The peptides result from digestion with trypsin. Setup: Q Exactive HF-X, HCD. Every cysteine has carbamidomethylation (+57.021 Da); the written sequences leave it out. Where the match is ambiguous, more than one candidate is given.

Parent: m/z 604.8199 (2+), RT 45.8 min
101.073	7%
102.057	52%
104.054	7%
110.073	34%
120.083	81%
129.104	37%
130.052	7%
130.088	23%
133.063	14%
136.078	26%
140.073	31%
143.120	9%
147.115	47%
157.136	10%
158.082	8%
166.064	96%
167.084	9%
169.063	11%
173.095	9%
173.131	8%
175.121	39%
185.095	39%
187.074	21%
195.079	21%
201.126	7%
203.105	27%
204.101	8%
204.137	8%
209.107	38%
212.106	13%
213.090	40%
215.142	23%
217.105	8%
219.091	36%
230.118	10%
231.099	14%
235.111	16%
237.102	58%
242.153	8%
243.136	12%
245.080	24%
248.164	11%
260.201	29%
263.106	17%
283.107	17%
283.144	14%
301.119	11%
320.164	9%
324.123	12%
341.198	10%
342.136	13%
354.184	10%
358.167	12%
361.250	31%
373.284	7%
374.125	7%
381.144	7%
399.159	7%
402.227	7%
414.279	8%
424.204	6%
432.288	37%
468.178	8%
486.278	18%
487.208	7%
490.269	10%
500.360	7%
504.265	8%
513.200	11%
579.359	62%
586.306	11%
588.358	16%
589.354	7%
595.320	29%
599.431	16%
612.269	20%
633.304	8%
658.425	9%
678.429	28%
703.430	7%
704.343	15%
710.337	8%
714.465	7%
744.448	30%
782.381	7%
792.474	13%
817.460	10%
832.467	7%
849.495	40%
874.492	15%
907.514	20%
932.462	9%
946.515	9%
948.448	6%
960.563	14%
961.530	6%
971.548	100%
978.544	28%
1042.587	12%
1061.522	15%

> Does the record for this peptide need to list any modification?
No, none.

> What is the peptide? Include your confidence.
ETEGNVFATLK 99%

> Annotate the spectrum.
147.115  y1
260.201  y2
361.250  y3
432.288  y4
579.359  y5
678.429  y6
792.474  y7
849.495  y8
978.544  y9
231.099  b2
129.104  y1-H2O
130.088  y1-NH3
414.279  y4-H2O
832.467  y8-NH3
213.090  b2-H2O
342.136  b3-H2O
399.159  b4-H2O
513.200  b5-H2O
612.269  b6-H2O
102.057  a1
203.105  a2
283.107  internal-EGN-H2O
301.119  internal-EGN
320.164  internal-FAT
120.083  imm F